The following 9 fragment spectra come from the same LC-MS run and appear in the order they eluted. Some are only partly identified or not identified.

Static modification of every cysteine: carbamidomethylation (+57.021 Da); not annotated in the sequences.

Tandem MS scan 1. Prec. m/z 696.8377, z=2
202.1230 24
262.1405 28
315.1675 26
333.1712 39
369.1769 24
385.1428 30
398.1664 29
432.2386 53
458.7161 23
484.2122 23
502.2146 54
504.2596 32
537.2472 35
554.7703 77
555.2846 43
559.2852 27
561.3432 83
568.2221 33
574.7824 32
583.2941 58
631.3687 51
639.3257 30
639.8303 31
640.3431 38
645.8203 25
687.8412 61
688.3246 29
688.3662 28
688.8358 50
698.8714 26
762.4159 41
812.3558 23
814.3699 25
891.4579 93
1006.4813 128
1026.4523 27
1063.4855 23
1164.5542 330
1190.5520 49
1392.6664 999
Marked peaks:
- y3-18, 315.1675
- y3, 333.1712
- b4-18, 369.1769
- y4, 432.2386
- b5-18, 484.2122
- b5, 502.2146
- y6, 631.3687
- y12^2, 639.3257
- y12^2 iso1, 639.8303
- precursor-18^2, 687.8412
- precursor-17^2, 688.3246
- y7, 762.4159
- y8, 891.4579
- y9, 1006.4813
- y11, 1164.5542
- precursor, 1392.6664
First choice: DIGTDEMAKVEGK
Probability correct: 0.99
PTMs: none
Backbone bonds with an ion: 8 of 12
From protein: SSD domain-containing protein (SAMN05444388_111102, A0A1M5TET7)

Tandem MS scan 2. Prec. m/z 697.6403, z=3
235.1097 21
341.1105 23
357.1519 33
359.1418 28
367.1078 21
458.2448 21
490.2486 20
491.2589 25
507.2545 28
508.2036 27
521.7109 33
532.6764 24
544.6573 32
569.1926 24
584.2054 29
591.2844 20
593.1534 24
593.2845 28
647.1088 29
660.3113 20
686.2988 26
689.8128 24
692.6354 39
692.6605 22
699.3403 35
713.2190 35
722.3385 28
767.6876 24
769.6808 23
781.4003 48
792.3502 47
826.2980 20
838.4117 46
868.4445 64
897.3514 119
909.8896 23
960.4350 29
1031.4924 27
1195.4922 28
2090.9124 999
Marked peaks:
- b4-18, 341.1105
- y4, 490.2486
- y8-18^2, 507.2545
- b10-18^2, 521.7109
- b7, 713.2190
- y6, 781.4003
- b8, 826.2980
- y7, 868.4445
- b9, 897.3514
- y8, 1031.4924
First choice: DGGEGHCLAYYSYKDVEK
Probability correct: 0.90
PTMs: only the fixed ones
Backbone bonds with an ion: 7 of 17

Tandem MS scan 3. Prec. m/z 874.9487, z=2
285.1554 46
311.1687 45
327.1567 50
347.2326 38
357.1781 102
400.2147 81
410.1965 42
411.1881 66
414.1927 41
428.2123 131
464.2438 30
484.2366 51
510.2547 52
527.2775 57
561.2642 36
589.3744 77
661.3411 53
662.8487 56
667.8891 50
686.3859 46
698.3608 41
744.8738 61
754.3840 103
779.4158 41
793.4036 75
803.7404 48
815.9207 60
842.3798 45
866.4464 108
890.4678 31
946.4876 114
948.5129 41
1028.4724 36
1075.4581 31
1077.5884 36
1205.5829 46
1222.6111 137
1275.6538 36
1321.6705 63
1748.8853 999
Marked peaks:
- internal NAV, 285.1554
- y3, 347.2326
- b3, 357.1781
- b4-18, 410.1965
- b4-17, 411.1881
- b4, 428.2123
- b5-17, 510.2547
- b5, 527.2775
- y5, 589.3744
- y12^2, 661.3411
- y6-18, 686.3859
- y14-18^2, 744.8738
- precursor-17^2, 866.4464
- y9, 946.4876
- b10-17, 1028.4724
- y11-17, 1205.5829
- y11, 1222.6111
- y12, 1321.6705
- precursor, 1748.8853
First choice: EINAVFEGNADNKLSK
Probability correct: 0.90
PTMs: none
Backbone bonds with an ion: 6 of 15
From protein: Murein L,D-transpeptidase YcbB/YkuD (SAMN05444388_102545, A0A1M5JI62)

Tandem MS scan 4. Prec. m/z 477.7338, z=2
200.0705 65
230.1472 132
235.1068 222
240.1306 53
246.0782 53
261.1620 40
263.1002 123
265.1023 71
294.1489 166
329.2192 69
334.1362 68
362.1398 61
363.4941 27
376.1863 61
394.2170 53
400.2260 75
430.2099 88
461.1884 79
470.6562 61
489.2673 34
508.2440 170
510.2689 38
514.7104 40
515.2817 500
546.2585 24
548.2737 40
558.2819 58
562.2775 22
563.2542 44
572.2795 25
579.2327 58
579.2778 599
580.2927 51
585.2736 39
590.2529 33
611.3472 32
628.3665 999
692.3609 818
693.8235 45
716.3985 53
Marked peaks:
- y2-64, 230.1472
- a2, 235.1068
- b2, 263.1002
- y2, 294.1489
- y3-64, 329.2192
- internal DVM[Oxidation], 362.1398
- b3, 376.1863
- y4, 508.2440
- y5-64, 515.2817
- y5, 579.2778
- y6-64, 628.3665
- y6, 692.3609
First choice: DFLADVM[Oxidation]K
Probability correct: 0.99
PTMs: oxidation on M7
Backbone bonds with an ion: 4 of 7
From protein: Porin (SAMN05444388_101124, A0A1M5FVJ1)

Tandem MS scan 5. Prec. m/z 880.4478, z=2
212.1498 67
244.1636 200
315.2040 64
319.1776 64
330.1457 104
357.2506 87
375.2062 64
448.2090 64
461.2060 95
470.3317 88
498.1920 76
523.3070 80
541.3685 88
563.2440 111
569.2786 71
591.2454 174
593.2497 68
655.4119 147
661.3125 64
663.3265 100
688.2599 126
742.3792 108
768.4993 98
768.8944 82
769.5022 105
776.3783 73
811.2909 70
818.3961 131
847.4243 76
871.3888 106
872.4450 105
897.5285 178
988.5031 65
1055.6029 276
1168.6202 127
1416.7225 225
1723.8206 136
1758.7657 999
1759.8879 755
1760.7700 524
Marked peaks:
- y2, 244.1636
- b3-18, 330.1457
- y3, 357.2506
- y4, 470.3317
- y5, 541.3685
- a5, 563.2440
- b5, 591.2454
- y6, 655.4119
- b6-17, 688.2599
- y14^2, 742.3792
- y7, 768.4993
- y8, 897.5285
- y10, 1055.6029
- precursor, 1759.8879
First choice: EFANENGTELNAILPK
Probability correct: 0.99
PTMs: none
Backbone bonds with an ion: 10 of 15
From protein: Type I restriction enzyme endonuclease subunit (Fjoh_4396, A5FBL4)

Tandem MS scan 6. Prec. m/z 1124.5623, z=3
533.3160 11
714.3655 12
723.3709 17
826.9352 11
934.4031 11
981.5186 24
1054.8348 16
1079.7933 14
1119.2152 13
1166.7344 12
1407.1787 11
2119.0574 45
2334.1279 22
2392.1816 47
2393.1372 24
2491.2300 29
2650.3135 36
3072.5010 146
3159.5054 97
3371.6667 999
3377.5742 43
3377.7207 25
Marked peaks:
- b6, 723.3709
- y14^2, 826.9352
- y19, 2119.0574
- y22, 2392.1816
- y23, 2491.2300
- y28, 3072.5010
- y29, 3159.5054
- precursor, 3371.6667
First choice: VISPYYGTVGTDPSNPAVQQTYQALAFGDRR
Probability correct: 0.60

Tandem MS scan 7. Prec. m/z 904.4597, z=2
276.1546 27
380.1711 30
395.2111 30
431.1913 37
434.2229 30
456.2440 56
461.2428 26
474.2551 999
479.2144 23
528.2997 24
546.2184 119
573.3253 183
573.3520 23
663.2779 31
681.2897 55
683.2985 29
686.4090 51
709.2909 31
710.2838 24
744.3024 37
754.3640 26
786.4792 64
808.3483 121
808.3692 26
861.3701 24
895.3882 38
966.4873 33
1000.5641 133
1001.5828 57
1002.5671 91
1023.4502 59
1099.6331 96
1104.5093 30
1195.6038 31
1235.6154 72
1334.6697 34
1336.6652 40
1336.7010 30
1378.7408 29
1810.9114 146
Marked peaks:
- y2, 276.1546
- b4, 431.1913
- y4-18, 456.2440
- y4, 474.2551
- b5, 546.2184
- y5, 573.3253
- a6, 681.2897
- y6, 686.4090
- b6, 709.2909
- b7, 808.3483
- b8, 895.3882
- y9, 1000.5641
- b9, 1023.4502
- y10, 1099.6331
- b10-18, 1104.5093
- b11, 1235.6154
- b12, 1334.6697
First choice: LGMEDYVSQVLVPTEK
Probability correct: 0.99
PTMs: none
Backbone bonds with an ion: 10 of 15
From protein: Transcription termination/antitermination protein NusG (nusG, A0A1M5U8Q4)

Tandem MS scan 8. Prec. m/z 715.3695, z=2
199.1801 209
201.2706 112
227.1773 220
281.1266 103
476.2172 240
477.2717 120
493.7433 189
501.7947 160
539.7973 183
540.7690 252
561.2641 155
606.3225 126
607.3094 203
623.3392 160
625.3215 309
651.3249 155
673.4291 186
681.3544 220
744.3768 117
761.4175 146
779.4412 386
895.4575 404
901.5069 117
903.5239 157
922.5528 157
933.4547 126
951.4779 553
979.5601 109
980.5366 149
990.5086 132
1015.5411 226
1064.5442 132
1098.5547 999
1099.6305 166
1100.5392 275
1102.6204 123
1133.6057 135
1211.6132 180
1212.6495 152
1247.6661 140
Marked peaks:
- y10-18^2, 540.7690
- y11^2, 606.3225
- y5, 623.3392
- b6, 651.3249
- y7-18, 761.4175
- y7, 779.4412
- y9-18, 933.4547
- y9, 951.4779
- y10, 1098.5547
- y11, 1211.6132
First choice: AFLFGDGVFETVK
Probability correct: 0.90
PTMs: none
Backbone bonds with an ion: 5 of 12
From protein: branched-chain-amino-acid transaminase (SAMN05444388_103123, A0A1M5KL88)

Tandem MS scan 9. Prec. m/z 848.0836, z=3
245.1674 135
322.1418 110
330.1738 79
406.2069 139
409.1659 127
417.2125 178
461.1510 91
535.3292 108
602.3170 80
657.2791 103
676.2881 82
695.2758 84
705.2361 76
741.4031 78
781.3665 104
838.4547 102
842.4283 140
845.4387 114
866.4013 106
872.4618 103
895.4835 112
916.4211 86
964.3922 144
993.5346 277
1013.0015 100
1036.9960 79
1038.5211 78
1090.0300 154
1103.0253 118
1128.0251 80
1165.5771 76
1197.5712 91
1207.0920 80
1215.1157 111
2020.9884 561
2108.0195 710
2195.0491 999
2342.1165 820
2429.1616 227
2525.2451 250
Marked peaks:
- internal SFS, 322.1418
- b4-18, 417.2125
- internal DEDT, 461.1510
- y15^2, 845.4387
- y18, 2020.9884
- y19, 2108.0195
- y20, 2195.0491
- y21, 2342.1165
- y22, 2429.1616
First choice: ISFSSSDEDTALSYLHDLGFIPK
Probability correct: 0.90
PTMs: none
Backbone bonds with an ion: 6 of 22

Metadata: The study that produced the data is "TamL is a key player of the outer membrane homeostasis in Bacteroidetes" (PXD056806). Source organism: Flavobacterium johnsoniae. Recorded for this sample: medium: CYE medium. Protein cleavage by trypsin. The mass spectrometer was timsTOF Pro.